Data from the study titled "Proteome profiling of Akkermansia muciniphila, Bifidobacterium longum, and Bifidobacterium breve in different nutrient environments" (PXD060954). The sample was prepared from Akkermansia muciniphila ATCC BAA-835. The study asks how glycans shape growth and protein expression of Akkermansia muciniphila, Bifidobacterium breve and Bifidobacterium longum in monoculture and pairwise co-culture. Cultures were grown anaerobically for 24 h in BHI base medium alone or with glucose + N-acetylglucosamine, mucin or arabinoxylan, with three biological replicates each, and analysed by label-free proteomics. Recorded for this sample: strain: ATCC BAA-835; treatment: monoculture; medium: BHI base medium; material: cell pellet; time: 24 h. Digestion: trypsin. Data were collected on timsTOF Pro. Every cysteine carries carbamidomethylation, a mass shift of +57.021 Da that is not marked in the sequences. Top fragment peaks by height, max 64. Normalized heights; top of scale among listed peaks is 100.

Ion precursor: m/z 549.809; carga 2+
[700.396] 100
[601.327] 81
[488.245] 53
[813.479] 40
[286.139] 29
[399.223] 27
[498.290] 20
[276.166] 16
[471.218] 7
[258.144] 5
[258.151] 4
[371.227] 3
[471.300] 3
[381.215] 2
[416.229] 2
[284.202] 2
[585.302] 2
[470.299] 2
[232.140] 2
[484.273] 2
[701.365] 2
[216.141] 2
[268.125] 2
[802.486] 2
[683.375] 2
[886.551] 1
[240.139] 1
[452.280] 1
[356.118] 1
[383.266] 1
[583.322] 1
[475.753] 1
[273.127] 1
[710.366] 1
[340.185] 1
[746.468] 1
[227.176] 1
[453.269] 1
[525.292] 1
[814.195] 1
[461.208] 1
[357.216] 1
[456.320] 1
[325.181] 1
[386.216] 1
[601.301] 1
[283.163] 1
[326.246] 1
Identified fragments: y2+ +TR (276.166); y4+ +PD (488.245); y5+ +I (601.327); y6+ +V (700.396); y7+ +L (813.479); b3+ +DGL (286.139); b4+ +L (399.223); b5+ +V (498.290); y4-NH3+ (471.218); y5-H2O+ (583.322); y6-NH3+ (683.375); b3-H2O+ (268.125); b4-H2O+ (381.215); a3+ (258.144); a4+ (371.227); a5+ (470.299); LL internal (227.176); GLLV internal (383.266)
ID: DGLLVIPDTR, 99%
Calculated mass: 1097.6081 Da
Explained intensity: 90%
Bond coverage: 5 of 9
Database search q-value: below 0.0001
Protein: Uncharacterized protein (Amuc_0224, B2UMB8)
Location: 163-172
Observed mass: 1097.603 Da
Stretches of unproven order: D1-L3, P7-D8, T9-R10